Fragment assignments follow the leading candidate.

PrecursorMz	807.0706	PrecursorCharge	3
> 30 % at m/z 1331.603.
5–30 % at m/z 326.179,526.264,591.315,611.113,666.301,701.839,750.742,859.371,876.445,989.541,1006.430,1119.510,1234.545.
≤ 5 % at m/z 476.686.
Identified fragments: 526.264 y4, 859.371 y6, 1006.430 y7, 1119.510 y8, 1234.545 y9, 1331.603 y10, 666.301 y10++, 591.315 b5, 876.445 b8, 989.541 b9
Match: LYADKADVLVPDIFW(+31.99)DYTSR (40%)
Precursor neutral mass: 2418.190 Da

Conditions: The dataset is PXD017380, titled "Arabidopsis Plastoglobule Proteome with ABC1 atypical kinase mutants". Sample origin: Arabidopsis thaliana. Recorded for this sample: strain: Col-0; time: 2.5 weeks growth; medium: soil, 16 hour photoperiod. The protein sample was treated with trypsin for digestion. The mass spectrometer was Q Exactive.